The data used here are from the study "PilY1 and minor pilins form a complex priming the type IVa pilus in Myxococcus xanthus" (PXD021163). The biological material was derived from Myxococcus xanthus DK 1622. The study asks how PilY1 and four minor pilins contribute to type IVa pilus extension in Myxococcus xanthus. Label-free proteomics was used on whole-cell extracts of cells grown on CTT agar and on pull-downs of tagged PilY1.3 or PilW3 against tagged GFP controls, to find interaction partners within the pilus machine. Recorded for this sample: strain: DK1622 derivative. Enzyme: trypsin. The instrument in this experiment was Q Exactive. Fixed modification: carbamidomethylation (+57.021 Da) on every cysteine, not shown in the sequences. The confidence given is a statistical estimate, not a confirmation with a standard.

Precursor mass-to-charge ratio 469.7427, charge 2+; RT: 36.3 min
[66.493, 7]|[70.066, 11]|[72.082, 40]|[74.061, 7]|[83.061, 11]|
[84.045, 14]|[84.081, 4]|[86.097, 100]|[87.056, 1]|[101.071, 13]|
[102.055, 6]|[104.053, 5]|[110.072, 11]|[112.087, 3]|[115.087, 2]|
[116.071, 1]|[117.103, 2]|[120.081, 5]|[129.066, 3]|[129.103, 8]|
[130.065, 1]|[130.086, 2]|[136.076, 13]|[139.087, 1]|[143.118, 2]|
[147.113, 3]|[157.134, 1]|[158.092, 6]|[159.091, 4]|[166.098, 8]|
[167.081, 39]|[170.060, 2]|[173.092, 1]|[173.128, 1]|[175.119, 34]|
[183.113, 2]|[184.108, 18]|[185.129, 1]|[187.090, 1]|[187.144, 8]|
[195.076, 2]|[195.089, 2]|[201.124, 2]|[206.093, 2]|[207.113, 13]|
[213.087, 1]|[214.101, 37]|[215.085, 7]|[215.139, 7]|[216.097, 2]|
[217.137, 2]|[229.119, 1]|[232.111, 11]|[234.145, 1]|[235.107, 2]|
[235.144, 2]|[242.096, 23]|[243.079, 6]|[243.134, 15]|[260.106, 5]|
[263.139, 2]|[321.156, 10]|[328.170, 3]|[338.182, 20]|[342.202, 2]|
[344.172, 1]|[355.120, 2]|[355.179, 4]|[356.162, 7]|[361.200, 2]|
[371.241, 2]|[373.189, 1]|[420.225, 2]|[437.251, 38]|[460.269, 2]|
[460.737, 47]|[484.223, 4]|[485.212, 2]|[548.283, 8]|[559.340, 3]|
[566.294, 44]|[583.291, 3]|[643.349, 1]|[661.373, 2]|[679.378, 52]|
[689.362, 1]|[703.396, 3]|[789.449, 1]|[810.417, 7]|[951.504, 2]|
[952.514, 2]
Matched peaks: y1 = 175.119, y2 = 338.182, y3 = 437.251, y4 = 566.294, y5 = 679.378, y6 = 810.417, b2 = 260.106, b3 = 373.189, y1-NH3 = 158.092, y2-NH3 = 321.156, y3-NH3 = 420.225, y4-H2O = 548.283, y5-H2O = 661.373, b2-H2O = 242.096, b2-NH3 = 243.079, b3-H2O = 355.179, b3-NH3 = 356.162, b4-H2O = 484.223, b5-H2O = 583.291, a1 = 101.071, a2 = 232.111, prec-H2O 2+ = 460.737, internal EV-CO = 201.124, internal LE-CO = 215.139, internal EV = 229.119, internal VY-CO = 235.144, internal LE = 243.134, internal VY = 263.139, internal LEV = 342.202, imm(V) = 72.082, imm(E-H2O) = 84.045, imm(L/I) = 86.097, imm(E) = 102.055, imm(M) = 104.053, imm(R-NH3) = 112.087, imm(Y) = 136.076
Candidates:
1. QMLEVYR: 99%
Modifications: none | Molecular formula: C41H67N11O12S | Error: +1.8 ppm | Bonds covered: 6 of 6 | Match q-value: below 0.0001 | From protein: Proline--tRNA ligase (proS, Q1CXV1) | Protein positions: 181-187 | Species: Myxococcus xanthus | Precursor neutral mass: 937.471 Da | Order not fixed by the main ion series: none